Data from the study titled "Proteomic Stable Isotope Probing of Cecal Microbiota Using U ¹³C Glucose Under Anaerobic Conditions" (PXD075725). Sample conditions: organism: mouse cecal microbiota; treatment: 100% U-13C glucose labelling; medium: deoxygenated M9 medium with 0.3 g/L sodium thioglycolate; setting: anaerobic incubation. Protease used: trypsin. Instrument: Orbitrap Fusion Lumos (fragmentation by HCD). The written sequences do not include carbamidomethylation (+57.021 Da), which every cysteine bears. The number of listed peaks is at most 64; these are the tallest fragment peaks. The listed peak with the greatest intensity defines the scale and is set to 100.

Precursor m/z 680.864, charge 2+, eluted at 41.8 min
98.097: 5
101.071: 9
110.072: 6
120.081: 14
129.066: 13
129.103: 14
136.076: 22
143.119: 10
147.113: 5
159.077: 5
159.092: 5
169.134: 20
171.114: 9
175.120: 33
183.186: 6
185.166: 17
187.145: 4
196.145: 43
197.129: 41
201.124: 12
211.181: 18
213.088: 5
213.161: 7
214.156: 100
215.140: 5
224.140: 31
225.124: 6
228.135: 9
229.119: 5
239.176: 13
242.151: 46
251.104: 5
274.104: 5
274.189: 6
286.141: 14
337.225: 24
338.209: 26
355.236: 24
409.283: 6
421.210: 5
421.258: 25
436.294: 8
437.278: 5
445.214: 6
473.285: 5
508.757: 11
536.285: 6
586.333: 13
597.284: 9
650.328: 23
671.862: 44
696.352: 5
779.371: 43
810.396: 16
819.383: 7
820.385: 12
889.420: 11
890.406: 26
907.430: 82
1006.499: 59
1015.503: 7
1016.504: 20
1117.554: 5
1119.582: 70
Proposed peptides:
- QLLVQENDFVR | 0.50
- QILVQENDFVR | 0.50
Leucine and isoleucine cannot be told apart here.
Observed mass: 1359.713 Da
Marked peaks, assuming the first:
98.097: 5 ?
101.071: 9 a1
110.072: 6 ?
120.081: 14 Imm-F
129.066: 13 ?
129.103: 14 ?
136.076: 22 ?
143.119: 10 ?
147.113: 5 ?
159.077: 5 ?
159.092: 5 ?
169.134: 20 ?
171.114: 9 ?
175.120: 33 y1
183.186: 6 ?
185.166: 17 internal-LV-28
187.145: 4 ?
196.145: 43 ?
197.129: 41 ?
201.124: 12 ?
211.181: 18 ?
213.088: 5 ?
213.161: 7 internal-LV
214.156: 100 a2
215.140: 5 ?
224.140: 31 b2-18
225.124: 6 b2-17
228.135: 9 internal-VQ
229.119: 5 ?
239.176: 13 ?
242.151: 46 b2
251.104: 5 ?
274.104: 5 ?
274.189: 6 y2
286.141: 14 ?
337.225: 24 b3-18
338.209: 26 b3-17
355.236: 24 b3
409.283: 6 ?
421.210: 5 ?
421.258: 25 y3
436.294: 8 b4-18
437.278: 5 b4-17
445.214: 6 y7-18^2
473.285: 5 ?
508.757: 11 ?
536.285: 6 y4
586.333: 13 ?
597.284: 9 ?
650.328: 23 y5
671.862: 44 precursor-18^2
696.352: 5 ?
779.371: 43 y6
810.396: 16 ?
819.383: 7 ?
820.385: 12 ?
889.420: 11 y7-18
890.406: 26 y7-17
907.430: 82 y7
1006.499: 59 y8
1015.503: 7 ?
1016.504: 20 ?
1117.554: 5 ?
1119.582: 70 y9
Likely co-fragmented peptide: VADYVNVMYAGR (2+, m/z 679.33): 171.114 b2 | 286.141 b3 | 597.284 y5 | 696.352 y6 | 810.396 y7